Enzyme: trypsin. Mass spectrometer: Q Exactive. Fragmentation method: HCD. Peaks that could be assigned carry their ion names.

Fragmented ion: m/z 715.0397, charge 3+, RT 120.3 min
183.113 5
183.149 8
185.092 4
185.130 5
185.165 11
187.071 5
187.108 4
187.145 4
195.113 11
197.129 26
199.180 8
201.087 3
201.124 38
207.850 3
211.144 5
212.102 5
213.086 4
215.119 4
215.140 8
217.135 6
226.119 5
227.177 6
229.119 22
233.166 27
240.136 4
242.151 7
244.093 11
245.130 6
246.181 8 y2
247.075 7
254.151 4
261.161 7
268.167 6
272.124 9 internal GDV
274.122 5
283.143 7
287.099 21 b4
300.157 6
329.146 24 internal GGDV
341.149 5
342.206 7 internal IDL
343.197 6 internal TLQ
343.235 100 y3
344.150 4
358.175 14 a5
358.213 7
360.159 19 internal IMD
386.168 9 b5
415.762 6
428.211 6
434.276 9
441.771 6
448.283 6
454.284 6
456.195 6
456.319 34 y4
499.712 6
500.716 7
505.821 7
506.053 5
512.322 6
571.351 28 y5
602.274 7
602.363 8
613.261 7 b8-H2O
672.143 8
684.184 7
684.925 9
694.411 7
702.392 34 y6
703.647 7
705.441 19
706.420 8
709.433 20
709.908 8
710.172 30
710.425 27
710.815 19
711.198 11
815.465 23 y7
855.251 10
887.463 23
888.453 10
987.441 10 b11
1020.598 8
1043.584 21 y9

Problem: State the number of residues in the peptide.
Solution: 21 residues.

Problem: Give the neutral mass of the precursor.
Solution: Neutral mass: 2142.097 Da; formula: (m/z − 1.00728) × 3.

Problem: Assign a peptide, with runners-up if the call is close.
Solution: GGGDVSGTLQDIDLIMDIPVK, probability 99%

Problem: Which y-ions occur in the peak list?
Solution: y2, y3, y4, y5, y6, y7 and y9.

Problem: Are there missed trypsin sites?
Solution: None present.